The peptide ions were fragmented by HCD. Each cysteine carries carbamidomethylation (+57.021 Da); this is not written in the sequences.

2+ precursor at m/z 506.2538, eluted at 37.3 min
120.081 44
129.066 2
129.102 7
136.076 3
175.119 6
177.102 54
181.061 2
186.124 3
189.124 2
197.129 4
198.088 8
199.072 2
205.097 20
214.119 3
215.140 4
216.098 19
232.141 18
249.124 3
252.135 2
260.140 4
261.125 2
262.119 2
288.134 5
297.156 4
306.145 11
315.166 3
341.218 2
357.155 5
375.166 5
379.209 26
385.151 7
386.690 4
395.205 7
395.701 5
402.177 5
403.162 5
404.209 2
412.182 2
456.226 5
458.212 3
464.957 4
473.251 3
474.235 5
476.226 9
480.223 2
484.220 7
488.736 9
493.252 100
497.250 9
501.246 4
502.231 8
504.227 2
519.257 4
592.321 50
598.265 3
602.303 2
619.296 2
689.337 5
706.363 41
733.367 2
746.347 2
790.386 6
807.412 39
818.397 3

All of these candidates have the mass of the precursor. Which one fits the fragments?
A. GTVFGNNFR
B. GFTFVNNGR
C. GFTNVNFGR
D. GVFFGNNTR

Answer: C

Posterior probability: 0.99
What each peak is:
| m/z | ion |
|---|---|
| 120.08 | imm F |
| 175.12 | y(1) |
| 177.10 | a(2) |
| 186.12 | internal-NV-28 |
| 198.09 | internal-TN-18 |
| 205.10 | b(2) |
| 214.12 | internal-NV |
| 216.10 | internal-TN |
| 232.14 | y(2) |
| 249.12 | internal-FT |
| 262.12 | internal-NF |
| 288.13 | b(3)-18 |
| 297.16 | internal-TNV-18 |
| 306.15 | b(3) |
| 315.17 | internal-TNV |
| 379.21 | y(3) |
| 395.21 | y(7)-18^2 |
| 402.18 | b(4)-18 |
| 403.16 | b(4)-17 |
| 404.21 | y(7)^2 |
| 476.23 | y(4)-17 |
| 493.25 | y(4) |
| 497.25 | p-18^2 |
| 501.25 | b(5)-18 |
| 502.23 | b(5)-17 |
| 519.26 | b(5) |
| 592.32 | y(5) |
| 689.34 | y(6)-17 |
| 706.36 | y(6) |
| 790.39 | y(7)-17 |
| 807.41 | y(7) |